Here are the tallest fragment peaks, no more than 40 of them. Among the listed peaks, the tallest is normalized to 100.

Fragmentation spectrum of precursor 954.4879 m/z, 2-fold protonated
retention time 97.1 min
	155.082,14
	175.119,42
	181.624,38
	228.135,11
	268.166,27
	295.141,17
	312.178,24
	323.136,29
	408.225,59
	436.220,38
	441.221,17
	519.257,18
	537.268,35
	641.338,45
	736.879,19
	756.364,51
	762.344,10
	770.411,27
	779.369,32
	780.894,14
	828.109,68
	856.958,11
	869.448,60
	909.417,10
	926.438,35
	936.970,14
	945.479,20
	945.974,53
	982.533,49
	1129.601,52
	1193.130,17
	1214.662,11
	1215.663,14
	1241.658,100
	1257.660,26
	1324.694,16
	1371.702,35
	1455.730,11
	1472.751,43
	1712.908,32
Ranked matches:
1. (-17.03)-QPGGITNQFLLDSLEHR | 99%
Mass error: +3.9 ppm | Bond coverage: 12 of 16 | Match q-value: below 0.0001 | Neutral mass: 1906.961 Da
Fragment ions: 155.082 = internal PG, 175.119 = y1, 228.135 = internal GGI, 295.141 = a4, 312.178 = y2, 323.136 = b4, 408.225 = a5, 436.220 = b5, 441.221 = y3, 519.257 = b6-H2O, 537.268 = b6, 641.338 = y5, 736.879 = y12++, 756.364 = y6, 762.344 = b8-NH3, 779.369 = b8, 869.448 = y7, 909.417 = b9-NH3, 926.438 = b9, 945.479 = parent-H2O++, 945.974 = parent-NH3++, 982.533 = y8, 1129.601 = y9, 1257.660 = y10, 1371.702 = y11, 1455.730 = y12-NH3, 1472.751 = y12

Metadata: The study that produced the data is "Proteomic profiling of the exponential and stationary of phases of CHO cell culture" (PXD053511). The material is from Cricetulus griseus. The sample: strain: CHO-K1GS (non-antibody producing); material: cell pellet; medium: CD FortiCHO with 4 mM L-glutamine; treatment: cycloheximide before harvest; dose: 100 µg/ml for 5 min; time: 96 h (exponential phase). The digestion used trypsin. For these measurements the instrument was Orbitrap Eclipse and fragmentation was done by HCD.